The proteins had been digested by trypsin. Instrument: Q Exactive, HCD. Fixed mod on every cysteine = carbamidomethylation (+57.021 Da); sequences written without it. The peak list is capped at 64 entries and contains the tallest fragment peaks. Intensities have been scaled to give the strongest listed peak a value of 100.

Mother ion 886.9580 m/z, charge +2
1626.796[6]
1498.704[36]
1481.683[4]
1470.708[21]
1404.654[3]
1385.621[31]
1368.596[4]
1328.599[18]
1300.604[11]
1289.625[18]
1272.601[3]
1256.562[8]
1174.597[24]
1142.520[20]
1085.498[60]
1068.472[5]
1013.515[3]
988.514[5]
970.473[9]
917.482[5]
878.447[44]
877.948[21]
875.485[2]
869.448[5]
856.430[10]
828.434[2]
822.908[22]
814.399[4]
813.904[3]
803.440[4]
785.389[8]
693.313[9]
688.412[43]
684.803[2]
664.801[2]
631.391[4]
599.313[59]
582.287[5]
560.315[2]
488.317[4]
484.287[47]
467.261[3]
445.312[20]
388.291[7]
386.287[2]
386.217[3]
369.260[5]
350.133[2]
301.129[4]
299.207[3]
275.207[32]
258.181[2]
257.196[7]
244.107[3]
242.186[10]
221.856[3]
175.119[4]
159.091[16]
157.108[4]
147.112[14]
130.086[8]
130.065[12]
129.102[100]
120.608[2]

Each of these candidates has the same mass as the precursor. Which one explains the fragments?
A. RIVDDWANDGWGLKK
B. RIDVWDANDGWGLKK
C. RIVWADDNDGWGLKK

A; RIVDDWANDGWGLKK.

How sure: 99%
Marked peaks: {"129.102": "y1-18", "1085.498": "b9", "599.313": "b5", "484.287": "b4", "878.447": "parent-17^2", "688.412": "y6", "1498.704": "b13", "275.207": "y2", "1385.621": "b12", "1174.597": "y10", "1470.708": "a13", "877.948": "parent-18^2", "1142.520": "b10", "445.312": "y4", "1289.625": "y11", "1328.599": "b11", "159.091": "Imm-W", "147.112": "y1", "1300.604": "a11", "856.430": "b7", "242.186": "int(LK)", "693.313": "b12^2", "970.473": "b8", "785.389": "b6", "130.086": "y1-17", "388.291": "y3", "257.196": "y2-18", "1626.796": "b14", "988.514": "y9", "369.260": "b3", "1068.472": "b9-17", "582.287": "b5-17", "917.482": "y8", "803.440": "y7", "301.129": "int(GWG)", "631.391": "y5", "814.399": "b14^2 isotope", "1481.683": "b13-17", "1368.596": "b12-17", "244.107": "int(GW)", "813.904": "b14^2", "1404.654": "y12", "467.261": "b4-17", "299.207": "int(GLK)", "1272.601": "y11-17", "684.803": "b12-17^2", "258.181": "y2-17", "664.801": "b11^2", "828.434": "a7"}